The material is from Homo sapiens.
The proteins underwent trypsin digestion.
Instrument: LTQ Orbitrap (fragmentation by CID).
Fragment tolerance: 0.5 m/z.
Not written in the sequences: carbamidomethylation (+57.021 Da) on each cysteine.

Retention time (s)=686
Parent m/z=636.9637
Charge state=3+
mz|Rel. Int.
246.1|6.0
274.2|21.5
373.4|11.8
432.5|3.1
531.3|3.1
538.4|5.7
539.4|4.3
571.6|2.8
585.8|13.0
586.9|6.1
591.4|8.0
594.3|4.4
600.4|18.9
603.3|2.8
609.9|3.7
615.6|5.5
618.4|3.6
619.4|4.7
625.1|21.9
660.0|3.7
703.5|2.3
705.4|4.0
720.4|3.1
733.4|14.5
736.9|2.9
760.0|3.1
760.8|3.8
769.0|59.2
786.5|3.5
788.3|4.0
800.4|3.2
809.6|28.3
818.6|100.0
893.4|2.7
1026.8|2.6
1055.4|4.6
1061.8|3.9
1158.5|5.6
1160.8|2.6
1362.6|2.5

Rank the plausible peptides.
CLVAM[Oxidation]EKPASTNSDDVR
Estimated probability: 0.98
Other possibilities: none

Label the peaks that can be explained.
y(6) at 705.4, y(8) at 893.4, y(10) at 1061.8, y(10)^2 at 531.3, y(13)^2 at 733.4, y(14)^2 at 769.0, b(3) at 373.4, b(6) at 720.4, b(13)^2 at 703.5, y(14)-H2O^2 at 760.0, a(2) at 246.1, b(2) or y(2) at 274.2, y(5) or b(5) at 591.4, b(15)-H2O^2 or y(15)-H2O^2 at 809.6, y(15)^2 or b(15)^2 at 818.6

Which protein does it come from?
Glucose-6-phosphate 1-dehydrogenase (G6PD, P11413), residues 269 to 285.

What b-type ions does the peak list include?
b3, b6 and b13.